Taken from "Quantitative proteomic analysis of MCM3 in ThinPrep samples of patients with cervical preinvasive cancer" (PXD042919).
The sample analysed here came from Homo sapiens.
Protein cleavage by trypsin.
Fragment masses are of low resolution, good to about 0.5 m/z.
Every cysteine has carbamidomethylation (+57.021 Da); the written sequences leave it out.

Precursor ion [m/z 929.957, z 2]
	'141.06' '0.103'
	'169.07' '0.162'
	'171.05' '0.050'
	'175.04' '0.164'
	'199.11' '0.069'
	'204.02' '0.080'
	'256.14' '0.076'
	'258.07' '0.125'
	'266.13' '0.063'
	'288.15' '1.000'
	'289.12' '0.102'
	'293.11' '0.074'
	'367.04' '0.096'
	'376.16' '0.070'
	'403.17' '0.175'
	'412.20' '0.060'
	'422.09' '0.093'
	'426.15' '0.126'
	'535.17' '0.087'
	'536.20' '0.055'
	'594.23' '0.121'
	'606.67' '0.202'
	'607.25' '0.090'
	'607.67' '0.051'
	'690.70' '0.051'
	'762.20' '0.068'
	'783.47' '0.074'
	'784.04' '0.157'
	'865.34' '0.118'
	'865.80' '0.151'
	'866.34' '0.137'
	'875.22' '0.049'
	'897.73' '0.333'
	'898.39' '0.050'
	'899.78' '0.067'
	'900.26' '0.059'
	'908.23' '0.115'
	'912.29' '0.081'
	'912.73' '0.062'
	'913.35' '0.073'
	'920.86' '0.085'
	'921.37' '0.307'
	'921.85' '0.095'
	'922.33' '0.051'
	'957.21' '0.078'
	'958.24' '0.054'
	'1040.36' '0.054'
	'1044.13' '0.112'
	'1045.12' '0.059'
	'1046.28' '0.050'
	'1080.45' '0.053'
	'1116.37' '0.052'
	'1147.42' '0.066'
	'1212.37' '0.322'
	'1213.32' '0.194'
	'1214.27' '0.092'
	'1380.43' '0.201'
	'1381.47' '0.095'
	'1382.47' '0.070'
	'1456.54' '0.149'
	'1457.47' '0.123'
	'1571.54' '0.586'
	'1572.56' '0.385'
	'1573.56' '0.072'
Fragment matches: y1 = 175.04, y2 = 288.15, b2 = 293.11, y3 = 403.17, b3 = 422.09, b4 = 535.17, b6 = 762.20, y14++ = 784.04, p-H2O++ = 921.37, p-NH3++ = 921.85, y10-NH3 = 1080.45, b10 = 1147.42, b13 = 1456.54, b13 iso1 = 1457.47, b14 = 1571.54, b14 iso1 = 1572.56
Best hit: YEELQVTAGRHGDDLR
Confidence in the match: secure
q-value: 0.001
Order not shown by the fragments: Y1-E2, Q5-V6, T7-R10, H11-D13